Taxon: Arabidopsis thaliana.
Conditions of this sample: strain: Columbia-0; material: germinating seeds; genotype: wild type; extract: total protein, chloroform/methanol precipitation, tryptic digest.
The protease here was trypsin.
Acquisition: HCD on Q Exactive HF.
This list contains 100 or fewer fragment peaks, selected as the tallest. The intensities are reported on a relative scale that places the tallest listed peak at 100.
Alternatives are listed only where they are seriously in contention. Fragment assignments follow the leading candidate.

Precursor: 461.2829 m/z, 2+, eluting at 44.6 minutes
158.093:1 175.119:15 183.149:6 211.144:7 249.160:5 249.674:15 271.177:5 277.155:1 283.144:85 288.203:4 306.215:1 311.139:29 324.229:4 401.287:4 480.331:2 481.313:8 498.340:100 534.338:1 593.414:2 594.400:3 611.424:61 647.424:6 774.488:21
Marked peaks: {"175.12": "y1", "288.20": "y2", "401.29": "y3", "498.34": "y4", "249.67": "y4++", "611.42": "y5", "306.22": "y5++", "774.49": "y6", "311.14": "b2", "158.09": "y1-NH3", "271.18": "y2-NH3", "480.33": "y4-H2O", "481.31": "y4-NH3", "594.40": "y5-NH3", "283.14": "a2", "183.15": "int(LP-CO)", "211.14": "int(LP)", "249.16": "int(YL-CO)", "277.16": "int(YL)", "324.23": "int(LPI)"}
Rank 1: FYLPILR
ID confidence: 0.99
Modified residues: none
Calculated mass: 920.5484 Da
Share of listed intensity explained: 98%
Bonds covered: 6 of 6
Source protein: Bifunctional inhibitor/plant lipid transfer protein/seed storage helical domain-containing protein (At5g55410, A0A654GB76)
Species: Arabidopsis thaliana
Measured neutral mass: 920.551 Da
Order not shown by the fragments: none